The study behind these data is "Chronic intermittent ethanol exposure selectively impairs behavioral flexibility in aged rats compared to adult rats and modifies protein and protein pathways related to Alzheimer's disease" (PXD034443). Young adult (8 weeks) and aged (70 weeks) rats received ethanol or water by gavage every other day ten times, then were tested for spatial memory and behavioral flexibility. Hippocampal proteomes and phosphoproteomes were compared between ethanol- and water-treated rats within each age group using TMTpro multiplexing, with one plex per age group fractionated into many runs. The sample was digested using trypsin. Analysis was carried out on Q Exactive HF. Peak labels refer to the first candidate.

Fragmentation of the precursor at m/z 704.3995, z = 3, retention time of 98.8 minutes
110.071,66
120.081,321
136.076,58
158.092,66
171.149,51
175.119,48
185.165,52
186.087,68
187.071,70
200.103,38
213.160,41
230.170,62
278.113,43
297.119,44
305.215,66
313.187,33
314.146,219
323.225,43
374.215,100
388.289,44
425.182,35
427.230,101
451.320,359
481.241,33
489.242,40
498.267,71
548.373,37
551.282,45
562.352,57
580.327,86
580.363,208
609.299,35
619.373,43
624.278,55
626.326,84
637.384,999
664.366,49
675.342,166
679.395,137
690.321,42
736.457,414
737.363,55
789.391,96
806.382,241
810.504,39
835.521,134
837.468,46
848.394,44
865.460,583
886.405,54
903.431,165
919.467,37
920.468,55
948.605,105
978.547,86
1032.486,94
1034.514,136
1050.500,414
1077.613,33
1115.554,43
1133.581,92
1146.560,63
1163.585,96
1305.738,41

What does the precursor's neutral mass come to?
2110.177 Da [(m/z − 1.00728) × 3].

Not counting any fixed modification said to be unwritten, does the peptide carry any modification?
Yes. Modification list: a TMTpro tag on K16.

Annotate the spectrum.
{"y1 +K(tmtpro)": 451.320, "y2 +E": 580.363, "y3 +G": 637.384, "y4 +V": 736.457, "y5 +V": 835.521, "y6 +L": 948.605, "b2 +NA": 186.087, "b3 +Q": 314.146, "b4 +L": 427.230, "b5 +A": 498.267, "b6 +Q": 626.326, "b7 +Y": 789.391, "b8 +N": 903.431, "b9 +F": 1050.500, "b10 +I": 1163.585, "y2-H2O": 562.352, "y3-H2O": 619.373, "b3-NH3": 297.119, "b5-NH3": 481.241, "b6-NH3": 609.299, "b8-NH3": 886.405, "b9-H2O": 1032.486, "b10-NH3": 1146.560, "a2": 158.092, "int LV-CO": 185.165, "int GE": 187.071, "int AQ": 200.103, "int LV": 213.160, "int YN": 278.113, "int AQL": 313.187, "int YNF": 425.182, "Imm-F": 120.081, "Imm-Y": 136.076, "cleaved tag": 305.215}

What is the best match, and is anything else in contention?
NAQLAQYNFILVVGEK(tmtpro)
Reliability: 99%

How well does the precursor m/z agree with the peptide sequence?
Calculation gives m/z 704.3989, hence an error of +0.9 ppm.